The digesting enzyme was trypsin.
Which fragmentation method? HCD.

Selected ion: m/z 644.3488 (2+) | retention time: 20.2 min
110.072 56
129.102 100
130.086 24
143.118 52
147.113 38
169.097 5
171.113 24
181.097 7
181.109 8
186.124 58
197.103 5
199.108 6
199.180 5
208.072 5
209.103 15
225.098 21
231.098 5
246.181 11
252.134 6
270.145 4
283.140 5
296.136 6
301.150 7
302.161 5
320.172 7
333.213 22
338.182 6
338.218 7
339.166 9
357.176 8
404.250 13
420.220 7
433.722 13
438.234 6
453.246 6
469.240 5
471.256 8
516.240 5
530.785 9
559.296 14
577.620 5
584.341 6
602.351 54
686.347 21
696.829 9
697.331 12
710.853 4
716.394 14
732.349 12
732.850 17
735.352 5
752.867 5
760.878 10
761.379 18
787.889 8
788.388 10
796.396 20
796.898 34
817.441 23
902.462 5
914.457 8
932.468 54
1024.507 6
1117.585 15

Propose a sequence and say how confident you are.
GLGKDTNPTASVK
Match probability: 0.99

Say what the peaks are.
147.113 y1 | 246.181 y2 | 333.213 y3 | 404.250 y4 | 602.351 y6 | 716.394 y7 | 817.441 y8 | 932.468 y9 | 530.785 y10^2 | 1117.585 y11 | 559.296 y11^2 | 171.113 b2 | 471.256 b5 | 686.347 b7 | 129.102 y1-H2O | 130.086 y1-NH3 | 584.341 y6-H2O | 914.457 y9-H2O | 338.218 b4-H2O | 453.246 b5-H2O | 433.722 b9-H2O^2 | 469.240 b10-H2O^2 | 1024.507 b11-H2O | 143.118 a2 | 181.097 int. PT-H2O | 186.124 int. GK | 199.108 int. PT | 252.134 int. PTA-H2O | 270.145 int. PTA | 301.150 int. GKD | 357.176 int. PTAS

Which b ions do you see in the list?
b2, b5 and b7.

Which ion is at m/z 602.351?
That peak, m/z 602.351, is y6: the last 6 residues (PTASVK), charge 1+.

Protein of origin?
Hexokinase HKDC1 (Hkdc1, Q91W97), residues 50 to 62.

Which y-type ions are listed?
y1, y2, y3, y4, y6, y7, y8, y9, y10 and y11.